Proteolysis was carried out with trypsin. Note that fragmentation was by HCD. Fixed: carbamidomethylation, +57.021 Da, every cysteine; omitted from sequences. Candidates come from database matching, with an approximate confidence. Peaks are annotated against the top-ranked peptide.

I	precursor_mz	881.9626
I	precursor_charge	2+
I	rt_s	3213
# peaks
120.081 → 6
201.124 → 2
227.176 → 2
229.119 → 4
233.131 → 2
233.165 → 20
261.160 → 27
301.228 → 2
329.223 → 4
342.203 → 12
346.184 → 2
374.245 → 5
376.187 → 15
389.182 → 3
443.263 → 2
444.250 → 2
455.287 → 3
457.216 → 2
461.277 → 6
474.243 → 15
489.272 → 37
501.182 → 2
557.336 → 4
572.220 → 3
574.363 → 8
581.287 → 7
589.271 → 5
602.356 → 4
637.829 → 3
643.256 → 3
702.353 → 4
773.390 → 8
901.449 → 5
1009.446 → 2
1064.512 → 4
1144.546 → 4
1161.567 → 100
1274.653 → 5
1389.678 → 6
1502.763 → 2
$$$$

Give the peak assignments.
346.184 y_3 +GNR, 474.243 y_4 +Q, 589.271 y_5 +D, 702.353 y_6 +L, 773.390 y_7 +A, 901.449 y_8 +Q, 1064.512 y_9 +Y, 1161.567 y_10 +P, 581.287 y_10^2, 1274.653 y_11 +I, 637.829 y_11^2, 1389.678 y_12 +D, 1502.763 y_13 +L, 261.160 b_2 +LF, 374.245 b_3 +L, 489.272 b_4 +D, 602.356 b_5 +I, 457.216 y_4-NH3, 1144.546 y_10-NH3, 233.165 a_2, 461.277 a_4, 574.363 a_5, 201.124 internal-LD-CO, 229.119 internal-LD, 342.203 internal-LDI, 376.187 internal-FLD, 389.182 internal-PYQ, 120.081 imm(F)

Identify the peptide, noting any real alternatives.
LFLDIPYQALDQGNR
Estimated confidence: firm

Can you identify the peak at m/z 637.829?
At m/z 637.829 the ion is y_11^2, which denotes the last 11 residues (IPYQALDQGNR), charge 2+.

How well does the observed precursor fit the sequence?
The computed m/z is 881.9598; the error is therefore +3.2 ppm.